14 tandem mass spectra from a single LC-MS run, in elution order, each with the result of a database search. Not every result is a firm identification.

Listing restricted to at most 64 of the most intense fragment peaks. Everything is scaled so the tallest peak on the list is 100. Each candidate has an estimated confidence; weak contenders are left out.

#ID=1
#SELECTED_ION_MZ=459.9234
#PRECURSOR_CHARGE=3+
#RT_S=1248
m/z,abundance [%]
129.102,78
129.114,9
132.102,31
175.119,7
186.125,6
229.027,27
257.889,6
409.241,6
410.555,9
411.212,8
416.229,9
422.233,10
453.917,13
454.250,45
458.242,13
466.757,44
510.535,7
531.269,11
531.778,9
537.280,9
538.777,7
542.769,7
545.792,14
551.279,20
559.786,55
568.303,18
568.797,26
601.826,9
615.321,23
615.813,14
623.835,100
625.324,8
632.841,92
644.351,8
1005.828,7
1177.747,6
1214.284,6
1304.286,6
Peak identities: y(1) +L (132.10), y(10)^2 (625.32), b(6)^2 (409.24), b(7)^2 +D (466.76), b(8)^2 +E (531.27), b(9)^2 +G (559.79), b(10)^2 +K (623.84), b(7)-17^2 (458.24), b(9)-17^2 (551.28), b(10)-17^2 (615.32), precursor-18^3 (453.92), precursor-17^3 (454.25), imm(R) (129.11)
Proposed peptide: KQTRRFDEGKL
Confidence in the match: firm
Not ruled out: -
Formula: C59H100N20O18; Bond coverage: 6 of 10; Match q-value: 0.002; Species: Homo sapiens

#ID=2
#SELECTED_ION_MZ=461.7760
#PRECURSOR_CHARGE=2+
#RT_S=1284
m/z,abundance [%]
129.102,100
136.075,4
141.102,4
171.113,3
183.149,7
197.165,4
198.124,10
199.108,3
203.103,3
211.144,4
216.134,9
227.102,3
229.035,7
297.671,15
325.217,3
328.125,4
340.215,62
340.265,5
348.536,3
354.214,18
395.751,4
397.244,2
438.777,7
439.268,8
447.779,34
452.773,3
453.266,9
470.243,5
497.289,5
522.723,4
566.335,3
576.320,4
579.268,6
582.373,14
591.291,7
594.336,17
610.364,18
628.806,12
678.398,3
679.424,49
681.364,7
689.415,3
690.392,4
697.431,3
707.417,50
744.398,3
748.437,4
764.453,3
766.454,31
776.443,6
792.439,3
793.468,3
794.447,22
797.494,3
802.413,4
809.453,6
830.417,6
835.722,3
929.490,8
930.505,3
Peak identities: none made
Proposed peptide: unknown

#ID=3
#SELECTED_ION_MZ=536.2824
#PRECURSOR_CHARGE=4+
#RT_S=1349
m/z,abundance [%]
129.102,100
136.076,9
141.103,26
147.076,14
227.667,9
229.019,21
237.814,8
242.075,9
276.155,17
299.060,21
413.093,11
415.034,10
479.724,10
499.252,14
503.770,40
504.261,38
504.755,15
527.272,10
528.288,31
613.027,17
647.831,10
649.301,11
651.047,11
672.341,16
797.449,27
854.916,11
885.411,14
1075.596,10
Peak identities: none made
Proposed peptide: unassigned

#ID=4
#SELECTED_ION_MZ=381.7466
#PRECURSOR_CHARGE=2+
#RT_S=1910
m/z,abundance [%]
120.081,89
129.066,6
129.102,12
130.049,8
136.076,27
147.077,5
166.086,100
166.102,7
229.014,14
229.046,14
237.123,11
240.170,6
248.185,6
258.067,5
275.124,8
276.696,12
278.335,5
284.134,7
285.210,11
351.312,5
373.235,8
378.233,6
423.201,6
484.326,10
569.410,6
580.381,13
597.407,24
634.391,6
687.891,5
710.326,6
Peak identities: y(1) +F (166.09), y(6) (634.39), b(5) (484.33), b(6) +I (597.41), b(2)-17 (240.17), b(6)-17 (580.38), a(6) (569.41), precursor-17^2 (373.24), imm(F) (120.08)
Proposed peptide: KKIGGIF
Confidence in the match: tentative
Not ruled out: KKVLGAF [speculative]

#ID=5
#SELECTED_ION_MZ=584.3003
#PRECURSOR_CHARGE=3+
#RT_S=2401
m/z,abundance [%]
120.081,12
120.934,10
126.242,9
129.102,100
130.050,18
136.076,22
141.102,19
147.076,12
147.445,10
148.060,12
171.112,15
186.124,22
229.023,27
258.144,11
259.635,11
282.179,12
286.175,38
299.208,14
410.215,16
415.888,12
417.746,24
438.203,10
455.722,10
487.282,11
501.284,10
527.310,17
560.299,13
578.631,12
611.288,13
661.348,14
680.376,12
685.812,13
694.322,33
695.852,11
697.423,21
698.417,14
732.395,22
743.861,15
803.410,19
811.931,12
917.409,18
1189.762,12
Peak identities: y(1) +Q (147.08), y(8) (917.41), b(5) (487.28), b(7) +PL (697.42), b(8)^2 +H (417.75), y(1)-17 (130.05), imm(Y) (136.08)
Proposed peptide: KSGLTPLHVAAHYDNQ
Confidence in the match: good
Not ruled out: -
Formula: C77H119N23O24; Bond coverage: 4 of 15; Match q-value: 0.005; Species: Homo sapiens

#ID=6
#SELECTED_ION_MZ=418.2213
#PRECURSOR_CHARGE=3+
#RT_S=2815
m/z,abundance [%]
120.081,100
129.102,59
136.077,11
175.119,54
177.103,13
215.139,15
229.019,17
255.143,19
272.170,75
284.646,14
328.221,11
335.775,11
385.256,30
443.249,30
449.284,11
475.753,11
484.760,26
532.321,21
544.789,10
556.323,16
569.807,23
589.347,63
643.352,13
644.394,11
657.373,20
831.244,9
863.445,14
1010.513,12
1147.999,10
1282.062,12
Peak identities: none made
Proposed peptide: unknown

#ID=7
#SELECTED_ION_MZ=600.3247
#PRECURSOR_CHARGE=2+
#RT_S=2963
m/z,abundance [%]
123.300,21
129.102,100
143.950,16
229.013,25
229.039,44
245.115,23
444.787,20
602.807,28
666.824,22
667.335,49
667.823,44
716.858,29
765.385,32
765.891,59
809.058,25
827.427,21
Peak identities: none made
Proposed peptide: no confident match

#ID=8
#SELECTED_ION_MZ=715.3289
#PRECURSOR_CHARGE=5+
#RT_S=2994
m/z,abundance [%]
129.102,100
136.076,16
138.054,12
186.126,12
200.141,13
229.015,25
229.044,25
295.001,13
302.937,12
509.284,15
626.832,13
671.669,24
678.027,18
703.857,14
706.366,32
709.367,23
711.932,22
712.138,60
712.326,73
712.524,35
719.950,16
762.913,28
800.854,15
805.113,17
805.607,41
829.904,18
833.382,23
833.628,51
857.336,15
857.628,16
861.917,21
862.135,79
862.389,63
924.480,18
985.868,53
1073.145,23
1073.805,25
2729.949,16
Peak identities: none made
Proposed peptide: no reliable match

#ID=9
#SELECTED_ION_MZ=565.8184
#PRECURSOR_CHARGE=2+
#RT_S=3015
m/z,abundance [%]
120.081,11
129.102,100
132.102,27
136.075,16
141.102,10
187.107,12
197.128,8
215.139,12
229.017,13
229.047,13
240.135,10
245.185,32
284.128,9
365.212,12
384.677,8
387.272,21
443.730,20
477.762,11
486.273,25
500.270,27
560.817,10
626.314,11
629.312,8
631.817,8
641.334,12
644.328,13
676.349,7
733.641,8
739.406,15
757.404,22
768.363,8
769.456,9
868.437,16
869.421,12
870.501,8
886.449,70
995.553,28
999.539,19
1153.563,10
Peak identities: y(1) +L (132.10), y(2) +L (245.19), b(5) (644.33), b(6) +L (757.40), b(7) +E (886.45), b(7)^2 (443.73), b(8) +L (999.54), b(8)^2 (500.27), b(2)-18 (240.14), b(5)-18 (626.31), b(6)-18 (739.41), b(7)-18 (868.44), b(7)-17 (869.42)
Proposed peptide: KEKEELELL
Confidence in the match: good
Not ruled out: -
Formula: C50H87N11O18; Bond coverage: 4 of 8; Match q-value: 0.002; Species: Homo sapiens

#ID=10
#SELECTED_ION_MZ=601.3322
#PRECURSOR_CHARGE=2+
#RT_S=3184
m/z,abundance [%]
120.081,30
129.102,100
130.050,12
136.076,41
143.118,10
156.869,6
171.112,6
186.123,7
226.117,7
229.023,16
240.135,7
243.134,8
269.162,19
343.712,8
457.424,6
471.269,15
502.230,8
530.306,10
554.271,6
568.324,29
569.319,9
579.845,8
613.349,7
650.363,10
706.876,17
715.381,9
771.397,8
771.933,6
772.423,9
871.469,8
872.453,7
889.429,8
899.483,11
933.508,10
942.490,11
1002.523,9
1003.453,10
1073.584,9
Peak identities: y(2) +HI (269.16), y(7) (889.43), y(8) +L (1002.52), y(9) +A (1073.58), b(8) (933.51), b(6)-18 (715.38), imm(Y) (136.08)
Proposed peptide: KALYEQSLHI
Confidence in the match: good
Not ruled out: -
Formula: C55H88N14O16; Bond coverage: 4 of 9; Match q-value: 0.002; Species: Homo sapiens

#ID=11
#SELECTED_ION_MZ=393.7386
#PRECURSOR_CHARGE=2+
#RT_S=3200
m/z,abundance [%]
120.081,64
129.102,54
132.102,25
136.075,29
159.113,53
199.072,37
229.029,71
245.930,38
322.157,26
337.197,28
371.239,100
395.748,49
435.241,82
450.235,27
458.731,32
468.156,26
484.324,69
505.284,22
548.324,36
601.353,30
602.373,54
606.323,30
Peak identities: none made
Proposed peptide: none found

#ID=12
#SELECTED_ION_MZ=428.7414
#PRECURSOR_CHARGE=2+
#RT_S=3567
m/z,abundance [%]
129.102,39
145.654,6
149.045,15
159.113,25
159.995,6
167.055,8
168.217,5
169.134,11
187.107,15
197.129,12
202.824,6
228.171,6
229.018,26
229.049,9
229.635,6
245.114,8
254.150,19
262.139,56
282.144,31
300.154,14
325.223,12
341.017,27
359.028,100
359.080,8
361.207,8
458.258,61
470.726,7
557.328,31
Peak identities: y(2) +KD (262.14), y(3) +V (361.21), y(4) +P (458.26), y(4)^2 (229.64), y(5) +V (557.33), b(3) +(ac)-ASV (300.15), y(2)-17 (245.11), b(3)-18 (282.14), PVK internal (325.22)
Proposed peptide: (ac)-ASVVPVKD
Confidence in the match: good
Not ruled out: -
Formula: C38H65N9O13; Bond coverage: 4 of 7; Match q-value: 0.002; Species: Homo sapiens

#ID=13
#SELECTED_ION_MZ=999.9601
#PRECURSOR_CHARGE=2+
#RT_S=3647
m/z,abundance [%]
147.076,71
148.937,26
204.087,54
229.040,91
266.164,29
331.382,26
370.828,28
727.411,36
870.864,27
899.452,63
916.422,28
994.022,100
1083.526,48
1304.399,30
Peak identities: y(1) +Q (147.08), b(7) (727.41), b(9) +GD (899.45), b(11) +PS (1083.53)
Proposed peptide: KELGGLEGDPSPEEDEGIQ
Confidence in the match: tentative
Not ruled out: -

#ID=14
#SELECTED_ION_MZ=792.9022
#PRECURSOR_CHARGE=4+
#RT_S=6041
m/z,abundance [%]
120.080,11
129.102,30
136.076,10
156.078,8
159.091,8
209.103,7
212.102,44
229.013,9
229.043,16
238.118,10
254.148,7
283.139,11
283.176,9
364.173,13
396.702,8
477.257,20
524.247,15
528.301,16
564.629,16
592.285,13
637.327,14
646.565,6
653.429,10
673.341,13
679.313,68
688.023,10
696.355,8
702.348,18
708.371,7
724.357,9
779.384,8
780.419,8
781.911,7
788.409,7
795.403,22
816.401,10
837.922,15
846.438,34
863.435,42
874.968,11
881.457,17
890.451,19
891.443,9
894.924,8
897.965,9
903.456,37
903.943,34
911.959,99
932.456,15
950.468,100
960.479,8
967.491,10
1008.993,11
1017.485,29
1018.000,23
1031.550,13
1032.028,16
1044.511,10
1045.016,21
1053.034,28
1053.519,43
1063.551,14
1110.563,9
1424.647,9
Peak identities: none made
Proposed peptide: not identified

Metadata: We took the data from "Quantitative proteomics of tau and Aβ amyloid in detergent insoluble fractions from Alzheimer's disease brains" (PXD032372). The sample was obtained from Homo sapiens. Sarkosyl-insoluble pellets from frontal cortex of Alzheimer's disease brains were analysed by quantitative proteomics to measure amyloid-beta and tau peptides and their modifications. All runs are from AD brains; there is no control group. Recorded for this sample: material: frontal cortex; clinical group: Alzheimer's disease. The proteins underwent Lys-N digestion. The fragmentation method was HCD, and the measurements were made on Orbitrap Eclipse.